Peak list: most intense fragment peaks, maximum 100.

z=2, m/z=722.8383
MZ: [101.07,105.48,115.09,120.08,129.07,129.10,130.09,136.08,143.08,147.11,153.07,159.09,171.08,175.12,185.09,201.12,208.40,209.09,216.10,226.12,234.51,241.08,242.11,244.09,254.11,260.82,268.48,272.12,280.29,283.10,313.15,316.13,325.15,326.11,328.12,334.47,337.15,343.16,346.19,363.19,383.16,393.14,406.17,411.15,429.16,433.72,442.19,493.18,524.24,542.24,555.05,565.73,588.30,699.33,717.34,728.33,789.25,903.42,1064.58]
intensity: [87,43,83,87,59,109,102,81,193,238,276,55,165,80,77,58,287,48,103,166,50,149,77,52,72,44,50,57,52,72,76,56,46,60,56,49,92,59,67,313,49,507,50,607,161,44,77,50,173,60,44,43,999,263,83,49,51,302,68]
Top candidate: [Gln->pyro-Glu]-QESTLWEPQSEK [0.99]
Modifications: cyclisation to pyroglutamate on the N-terminus | Chemical formula: C63H93N15O24 | Error: +7.1 ppm | Matched intensity: 55% | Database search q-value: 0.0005 | Taxon: Felis catus | Measured neutral mass: 1443.662 Da
Annotation: 147.11 = y1, 363.19 = y3, 588.30 = y5, 717.34 = y6, 903.42 = y7, 241.08 = b2, 328.12 = b3, 429.16 = b4, 728.33 = b6, 129.10 = y1-H2O, 130.09 = y1-NH3, 699.33 = y6-H2O, 411.15 = b4-H2O, 524.24 = b5-H2O, 216.10 = int(QS), 226.12 = int(PQ), 313.15 = int(PQS), 316.13 = int(WE), 442.19 = int(EPQS), 101.07 = imm Q, 159.09 = imm W

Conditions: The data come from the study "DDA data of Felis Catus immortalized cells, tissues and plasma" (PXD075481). Sample from Felis catus. Experimental condition: material: brain tissue; health: healthy. The proteins underwent trypsin digestion. The peptide ions were fragmented by HCD; the mass spectrometer was Q Exactive HF.